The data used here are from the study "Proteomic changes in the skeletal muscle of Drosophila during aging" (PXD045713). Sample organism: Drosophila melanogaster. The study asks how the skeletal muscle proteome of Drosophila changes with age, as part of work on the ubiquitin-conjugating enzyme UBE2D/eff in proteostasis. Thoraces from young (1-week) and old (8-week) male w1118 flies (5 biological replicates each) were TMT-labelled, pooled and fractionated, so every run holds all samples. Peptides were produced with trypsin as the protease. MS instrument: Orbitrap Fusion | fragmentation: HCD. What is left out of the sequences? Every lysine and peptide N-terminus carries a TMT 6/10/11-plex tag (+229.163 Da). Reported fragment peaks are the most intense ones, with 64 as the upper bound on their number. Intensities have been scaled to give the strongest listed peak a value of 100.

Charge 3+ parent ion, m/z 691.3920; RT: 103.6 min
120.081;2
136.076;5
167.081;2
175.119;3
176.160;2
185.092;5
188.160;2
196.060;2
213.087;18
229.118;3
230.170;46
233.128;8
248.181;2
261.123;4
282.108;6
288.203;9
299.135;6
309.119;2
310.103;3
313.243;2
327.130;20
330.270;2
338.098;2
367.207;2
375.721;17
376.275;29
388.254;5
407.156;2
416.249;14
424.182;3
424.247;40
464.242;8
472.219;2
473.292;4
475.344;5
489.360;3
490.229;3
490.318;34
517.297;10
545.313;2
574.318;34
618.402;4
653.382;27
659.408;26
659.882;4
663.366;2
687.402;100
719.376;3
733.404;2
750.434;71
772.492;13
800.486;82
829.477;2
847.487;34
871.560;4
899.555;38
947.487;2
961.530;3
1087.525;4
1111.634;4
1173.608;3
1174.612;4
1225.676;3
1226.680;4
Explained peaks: y1 +K (376.275); y2 +N (490.318); y3 +Y (653.382); y4 +P (750.434); y4(2+) (375.721); y5 +P (847.487); y5(2+) (424.247); y6 +N (961.530); y8 +PD (1173.608); b1 +W (416.249); b2 +T (517.297); b3 +G (574.318); b4 +L (687.402); b5 +I (800.486); b6 +V (899.555); b8 +PD (1111.634); b9 +N (1225.676); y2-NH3 (473.292); y4-NH3 (733.404); y4-NH3(2+) (367.207); a1 (388.254); a4 (659.408); a5 (772.492); a6 (871.560); internal PD-CO (185.092); internal PD (213.087); internal PY-CO (233.128); internal PY (261.123); internal PDN (327.130); internal PDNP (424.182); internal NPPY (472.219); immonium Y (136.076); cleaved tag (230.170); y8 iso1 (1174.612); b9 iso1 (1226.680)
Candidate: WTGLIVPDNPPYNK, probability 0.99
Mods: only the fixed ones; Mass error: +1.6 ppm; Matched intensity: 88%; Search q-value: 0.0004